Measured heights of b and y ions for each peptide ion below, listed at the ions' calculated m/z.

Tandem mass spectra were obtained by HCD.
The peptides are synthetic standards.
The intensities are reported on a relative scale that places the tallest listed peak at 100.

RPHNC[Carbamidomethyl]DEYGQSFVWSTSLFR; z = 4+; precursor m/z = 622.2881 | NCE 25
175.119 7 y1
254.161 31 b2
322.187 7 y2
355.695 5 y6++
390.664 4 b6++
419.840 4 b10+++
435.271 11 y3
448.735 25 y7++
448.851 11 b11+++
455.185 4 b7++
498.269 5 y8++
522.303 31 y4
536.717 9 b8++
565.228 7 b9++
592.923 13 b14+++
623.351 44 y5
629.257 44 b10++
672.773 100 b11++
710.383 82 y6
746.307 53 b12++
780.321 4 b6
795.841 80 b13++
888.881 4 b14++
896.462 100 y7
909.363 4 b7
995.531 20 y8
1072.427 4 b8
1129.448 4 b9

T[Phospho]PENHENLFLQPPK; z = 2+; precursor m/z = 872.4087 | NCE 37
147.113 5 y1
244.166 44 y2
341.218 100 y3
469.277 2 y4
611.833 1 y10++
668.854 2 y11++
729.429 1 y6
781.902 2 y13++
842.513 1 y7
956.556 2 y8
1085.599 2 y9
1336.701 2 y11

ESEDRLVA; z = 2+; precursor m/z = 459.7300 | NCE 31
189.123 6 y2
217.082 27 b2
309.130 9 b5++
365.672 3 b6++
458.309 8 y4
573.336 22 y5
617.253 34 b5
702.378 100 y6
730.337 33 b6
829.405 3 b7

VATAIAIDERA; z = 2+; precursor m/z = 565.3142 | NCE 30
171.113 29 b2
272.160 20 b3
343.198 19 b4
394.219 8 y7++
456.282 5 b5
480.261 3 y9++
603.310 30 y5
674.347 100 y6
787.431 59 y7
858.468 30 y8
959.516 32 y9
1030.553 10 y10

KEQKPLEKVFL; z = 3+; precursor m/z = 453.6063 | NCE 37
132.102 100 y1
258.145 48 b2
279.170 52 y2
386.203 28 b3
423.260 14 y7++
427.243 10 b7++
491.290 24 b8++
506.334 10 y4
514.298 34 b4
540.824 10 b9++
635.376 17 y5
748.460 10 y6
845.513 14 y7
853.478 24 b7
973.608 7 y8

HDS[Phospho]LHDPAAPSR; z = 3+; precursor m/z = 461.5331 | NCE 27
175.119 13 y1
180.106 2 y3++
253.093 9 b2
262.151 1 y2
299.669 46 y6++
335.621 31 b5++
357.182 3 y7++
359.204 22 y3
393.134 65 b6++
420.091 2 b3
425.712 3 y8++
430.241 23 y4
441.661 7 b7++
477.179 9 b8++
482.254 2 y9++
501.278 21 y5
512.698 3 b9++
533.176 2 b4
565.753 2 y10++
598.331 100 y6
623.267 2 y11++
670.234 5 b5
713.358 13 y7
785.261 14 b6

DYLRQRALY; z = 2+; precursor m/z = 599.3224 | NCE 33
182.081 12 y1
279.098 10 b2
295.165 4 y2
392.182 1 b3
403.735 2 y6++
416.725 10 b6++
452.243 6 b7++
460.277 17 y7++
508.785 8 b8++
522.303 3 y4
541.809 100 y8++
548.283 3 b4
650.362 9 y5

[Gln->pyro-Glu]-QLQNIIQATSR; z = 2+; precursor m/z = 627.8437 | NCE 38
175.119 13 y1
225.123 21 b2
262.151 10 y2
353.182 57 b3
363.199 12 y3
434.236 28 y4
467.225 22 b4
562.294 54 y5
580.309 16 b5
675.378 100 y6
788.462 16 y7
902.505 20 y8

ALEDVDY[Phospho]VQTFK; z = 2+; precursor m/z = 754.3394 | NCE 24
147.113 7 y1
185.128 51 b2
294.181 10 y2
314.171 19 b3
395.229 15 y3
429.198 28 b4
490.710 6 y7++
523.287 15 y4
528.266 21 b5
540.244 6 y8++
597.758 2 y9++
622.356 18 y5
643.293 6 b6
662.279 49 y10++
718.821 13 y11++
865.386 24 y6
886.323 6 b7
980.412 100 y7
985.391 6 b8
1079.481 36 y8
1113.450 4 b9
1194.508 59 y9
1214.498 3 b10
1323.550 24 y10

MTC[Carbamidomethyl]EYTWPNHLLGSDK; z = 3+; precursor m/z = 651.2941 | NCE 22
233.095 29 b2
393.126 4 b3
490.762 21 y9++
522.169 7 b4
583.801 14 y10++
634.325 18 y11++
715.857 29 y12++
780.378 25 y13++
786.280 4 b6
860.393 100 y14++
910.917 46 y15++
980.516 14 y9